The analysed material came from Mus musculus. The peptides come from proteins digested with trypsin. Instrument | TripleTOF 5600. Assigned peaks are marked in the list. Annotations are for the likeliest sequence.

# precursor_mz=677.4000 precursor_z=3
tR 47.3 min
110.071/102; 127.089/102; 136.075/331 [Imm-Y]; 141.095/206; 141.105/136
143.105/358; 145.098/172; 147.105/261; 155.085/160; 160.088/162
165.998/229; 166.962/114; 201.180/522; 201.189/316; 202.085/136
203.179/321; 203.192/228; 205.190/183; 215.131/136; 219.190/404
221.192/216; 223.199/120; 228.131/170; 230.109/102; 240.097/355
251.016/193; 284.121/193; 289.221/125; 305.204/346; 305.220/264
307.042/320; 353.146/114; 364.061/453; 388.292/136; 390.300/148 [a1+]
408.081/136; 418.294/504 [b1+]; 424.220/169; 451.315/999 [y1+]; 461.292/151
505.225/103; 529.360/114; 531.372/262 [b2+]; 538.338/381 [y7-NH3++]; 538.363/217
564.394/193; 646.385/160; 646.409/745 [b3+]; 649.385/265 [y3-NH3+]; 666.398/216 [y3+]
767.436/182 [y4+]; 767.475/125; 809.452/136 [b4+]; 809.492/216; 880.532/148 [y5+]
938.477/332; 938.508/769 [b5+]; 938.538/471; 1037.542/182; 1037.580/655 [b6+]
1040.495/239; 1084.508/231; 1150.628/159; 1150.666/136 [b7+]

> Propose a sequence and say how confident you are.
(itraq8)-ILDYEVILTQSK(itraq8), probability 99%

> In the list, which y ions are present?
y1, y3, y4 and y5.

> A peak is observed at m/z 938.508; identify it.
Assignment for m/z 938.508: b5+, i.e. the first 5 residues (ILDYE), charge 1+.